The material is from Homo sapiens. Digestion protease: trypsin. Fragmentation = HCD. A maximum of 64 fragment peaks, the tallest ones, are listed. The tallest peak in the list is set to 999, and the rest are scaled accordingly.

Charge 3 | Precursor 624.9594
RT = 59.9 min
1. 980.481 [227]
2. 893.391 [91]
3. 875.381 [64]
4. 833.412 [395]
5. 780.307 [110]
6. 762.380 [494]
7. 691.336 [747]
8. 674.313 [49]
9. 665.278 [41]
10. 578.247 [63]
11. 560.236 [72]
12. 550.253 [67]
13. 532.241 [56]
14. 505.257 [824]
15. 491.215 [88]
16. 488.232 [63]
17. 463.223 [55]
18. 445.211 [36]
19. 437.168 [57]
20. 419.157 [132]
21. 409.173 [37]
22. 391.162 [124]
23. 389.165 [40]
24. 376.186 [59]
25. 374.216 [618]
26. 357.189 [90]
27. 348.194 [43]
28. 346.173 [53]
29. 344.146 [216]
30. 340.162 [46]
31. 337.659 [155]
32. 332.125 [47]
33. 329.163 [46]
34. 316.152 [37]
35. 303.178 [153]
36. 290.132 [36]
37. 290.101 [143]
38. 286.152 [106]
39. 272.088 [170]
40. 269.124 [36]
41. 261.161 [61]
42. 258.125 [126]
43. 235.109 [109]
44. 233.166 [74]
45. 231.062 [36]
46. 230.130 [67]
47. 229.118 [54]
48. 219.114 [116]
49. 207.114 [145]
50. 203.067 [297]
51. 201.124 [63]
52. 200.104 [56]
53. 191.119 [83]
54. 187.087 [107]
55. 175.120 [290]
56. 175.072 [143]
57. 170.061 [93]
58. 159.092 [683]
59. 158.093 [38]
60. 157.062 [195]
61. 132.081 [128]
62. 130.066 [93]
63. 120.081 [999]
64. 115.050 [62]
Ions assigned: [(175.120, "y1"), (303.178, "y2"), (374.216, "y3"), (505.257, "y4"), (691.336, "y5"), (346.173, "y5++"), (762.380, "y6"), (833.412, "y7"), (980.481, "y8"), (203.067, "b2"), (290.101, "b3"), (437.168, "b4"), (550.253, "b5"), (665.278, "b6"), (780.307, "b7"), (893.391, "b8"), (158.093, "y1-NH3"), (286.152, "y2-NH3"), (357.189, "y3-NH3"), (488.232, "y4-NH3"), (674.313, "y5-NH3"), (337.659, "y5-NH3++"), (272.088, "b3-H2O"), (419.157, "b4-H2O"), (532.241, "b5-H2O"), (875.381, "b8-H2O"), (175.072, "a2"), (409.173, "a4"), (191.119, "internal FA-CO"), (200.104, "internal AQ"), (201.124, "internal LD-CO"), (207.114, "internal SF-CO"), (219.114, "internal FA"), (229.118, "internal LD"), (230.130, "internal AW-CO"), (231.062, "internal DD"), (233.166, "internal FL-CO"), (235.109, "internal SF"), (258.125, "internal AW"), (261.161, "internal FL"), (329.163, "internal AAW"), (344.146, "internal LDD"), (348.194, "internal SFL"), (376.186, "internal FLD"), (389.165, "internal AWM"), (463.223, "internal DSFL"), (491.215, "internal FLDD"), (120.081, "Imm-F"), (159.092, "Imm-W")]
Matches:
* SDSFLDDIFAAWMAQR (confidence 0.99)
Monoisotopic mass: 1871.8512 Da | Bonds covered: 14 of 15 | Protein match: Deoxyribonuclease-2-beta (DNASE2B, Q8WZ79) | Protein positions: 243-258 | Protein's organism: Homo sapiens | Precursor neutral mass: 1871.856 Da